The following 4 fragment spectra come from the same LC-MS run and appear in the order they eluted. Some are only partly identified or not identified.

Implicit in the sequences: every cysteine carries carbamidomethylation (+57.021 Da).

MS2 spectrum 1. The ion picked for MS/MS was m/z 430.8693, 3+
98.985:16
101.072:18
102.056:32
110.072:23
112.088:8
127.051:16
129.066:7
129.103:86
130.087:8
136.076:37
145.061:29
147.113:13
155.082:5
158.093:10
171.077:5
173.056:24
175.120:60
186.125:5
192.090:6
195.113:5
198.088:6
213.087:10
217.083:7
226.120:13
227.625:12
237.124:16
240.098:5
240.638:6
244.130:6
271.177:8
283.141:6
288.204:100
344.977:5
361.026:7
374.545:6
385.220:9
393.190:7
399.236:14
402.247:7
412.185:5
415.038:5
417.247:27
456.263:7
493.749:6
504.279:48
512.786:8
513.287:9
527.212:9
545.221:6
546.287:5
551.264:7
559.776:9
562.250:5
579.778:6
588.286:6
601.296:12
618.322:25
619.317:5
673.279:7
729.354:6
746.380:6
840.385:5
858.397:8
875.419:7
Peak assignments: 288.204 is y2 | 175.120 is y1 | 504.279 is y4 | 102.056 is imm E | 145.061 is a2 | 417.247 is y3 | 618.322 is y5 | 173.056 is b2 | 101.072 is imm Q | 399.236 is y3-H2O | 601.296 is y5-NH3 | 158.093 is y1-NH3 | 559.776 is y9²⁺ | 527.212 is b5-H2O | 271.177 is y2-NH3 | 858.397 is y7-NH3 | 112.088 is imm R-NH3 | 551.264 is y9-NH3²⁺ | 673.279 is b6 | 217.083 is int SE | 875.419 is y7 | 729.354 is y6-NH3 | 545.221 is b5 | 746.380 is y6 | 244.130 is y4-NH3²⁺ | 588.286 is y10²⁺ | 579.778 is y10-NH3²⁺ | 493.749 is y8-NH3²⁺
Candidate sequences: {"DGDKEQNSELR": "firm"}
Calculated monoisotopic mass: 1289.5848 Da; Cleavages seen: 9 of 10; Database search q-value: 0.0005; Protein match: Periplakin (PPL, O60437); Order not shown by the fragments: D3-K4

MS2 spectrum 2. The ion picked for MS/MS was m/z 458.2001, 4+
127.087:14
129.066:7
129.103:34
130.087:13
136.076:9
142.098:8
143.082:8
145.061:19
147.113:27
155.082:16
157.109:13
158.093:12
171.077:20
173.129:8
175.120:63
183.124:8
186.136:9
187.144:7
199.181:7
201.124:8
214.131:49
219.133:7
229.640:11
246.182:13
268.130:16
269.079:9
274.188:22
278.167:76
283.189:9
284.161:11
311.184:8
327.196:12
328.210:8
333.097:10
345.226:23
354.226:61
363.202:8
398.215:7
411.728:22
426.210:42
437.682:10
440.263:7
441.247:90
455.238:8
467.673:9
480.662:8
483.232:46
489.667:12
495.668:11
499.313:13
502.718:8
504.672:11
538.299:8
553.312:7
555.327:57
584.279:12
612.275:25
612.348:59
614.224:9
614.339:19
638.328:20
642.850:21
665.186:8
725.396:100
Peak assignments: no assignments
Candidate sequences: no confident match

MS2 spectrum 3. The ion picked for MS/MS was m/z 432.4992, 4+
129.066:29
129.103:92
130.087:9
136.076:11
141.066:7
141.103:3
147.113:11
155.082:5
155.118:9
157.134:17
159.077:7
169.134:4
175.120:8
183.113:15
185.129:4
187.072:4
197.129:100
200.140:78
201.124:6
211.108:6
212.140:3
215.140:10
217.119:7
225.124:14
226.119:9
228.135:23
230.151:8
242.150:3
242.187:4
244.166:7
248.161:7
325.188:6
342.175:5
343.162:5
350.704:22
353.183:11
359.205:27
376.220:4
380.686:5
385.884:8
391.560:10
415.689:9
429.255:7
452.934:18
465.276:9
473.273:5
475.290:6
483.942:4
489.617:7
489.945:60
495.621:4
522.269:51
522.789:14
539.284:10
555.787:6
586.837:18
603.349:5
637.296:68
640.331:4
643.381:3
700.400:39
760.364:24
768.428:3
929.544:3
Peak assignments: 129.103 is y1-H2O | 700.400 is y6 | 350.704 is y6²⁺ | 452.934 is y12³⁺ | 586.837 is y10²⁺ | 522.789 is y9²⁺ | 225.124 is b2-H2O | 147.113 is y1 | 353.183 is b3-H2O | 391.560 is y10³⁺ | 215.140 is a2 | 465.276 is y8²⁺ | 130.087 is y1-NH3 | 230.151 is y2-H2O | 248.161 is y2 | 429.255 is y11³⁺ | 475.290 is y4 | 325.188 is int PQV | 603.349 is y5 | 473.273 is int KDTK | 376.220 is y3 | 495.621 is y13³⁺ | 643.381 is y11²⁺ | 929.544 is y8
Candidate sequences: {"EIQALKDTKPQVQTK": "firm"}
Calculated monoisotopic mass: 1725.9625 Da; Cleavages seen: 12 of 14; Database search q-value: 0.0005; Protein match: Periplakin (PPL, O60437); Order not shown by the fragments: E1-I2, T8-K9

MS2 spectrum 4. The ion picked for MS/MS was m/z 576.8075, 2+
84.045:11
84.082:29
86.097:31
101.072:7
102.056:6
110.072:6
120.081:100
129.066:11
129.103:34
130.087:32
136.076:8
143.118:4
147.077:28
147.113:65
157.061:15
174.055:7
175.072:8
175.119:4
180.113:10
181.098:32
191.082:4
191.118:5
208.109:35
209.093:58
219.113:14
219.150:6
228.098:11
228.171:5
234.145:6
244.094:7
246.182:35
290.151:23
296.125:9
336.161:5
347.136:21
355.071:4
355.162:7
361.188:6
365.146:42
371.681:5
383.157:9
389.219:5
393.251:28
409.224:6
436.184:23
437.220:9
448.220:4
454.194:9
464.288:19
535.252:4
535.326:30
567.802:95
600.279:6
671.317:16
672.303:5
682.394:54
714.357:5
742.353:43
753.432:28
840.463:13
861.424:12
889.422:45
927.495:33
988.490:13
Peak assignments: 120.081 is imm F | 567.802 is precursor-H2O²⁺ | 147.113 is y1 | 209.093 is b2-NH3 | 682.394 is y6 | 889.422 is b9-H2O | 742.353 is b8-H2O | 246.182 is y2 | 208.109 is b2-H2O | 129.103 is y1-H2O | 927.495 is y9 | 130.087 is y1-NH3 | 535.326 is y5 | 84.082 is imm K-NH3 | 147.077 is int SS-CO | 753.432 is y7 | 393.251 is y3 | 290.151 is int AFA | 464.288 is y4 | 671.317 is b7-H2O | 157.061 is int SS-H2O | 219.113 is int AF | 840.463 is y8 | 988.490 is b10-H2O | 84.045 is imm Q-NH3 | 296.125 is b3-NH3 | 437.220 is int FAAF | 383.157 is b4-NH3 | 454.194 is b5-NH3 | 175.072 is int SS | 101.072 is a1 | 361.188 is int AFAA | 600.279 is b6-H2O | 672.303 is b7-NH3 | 228.171 is y2-H2O | 191.118 is int AF-CO | 389.219 is int AAFV
Candidate sequences: {"QPSSAFAAFVK": "firm"}
Calculated monoisotopic mass: 1151.5975 Da; Cleavages seen: 9 of 10; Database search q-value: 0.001; Protein match: Complement C3 (C3, P01024); Order not shown by the fragments: Q1-P2

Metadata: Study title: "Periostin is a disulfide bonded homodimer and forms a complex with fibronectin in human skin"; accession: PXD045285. Sample from Homo sapiens. The sample: material: skin; fraction: lower gel band. The proteins underwent trypsin digestion. The instrument in this experiment was Orbitrap Eclipse; ions were fragmented by HCD.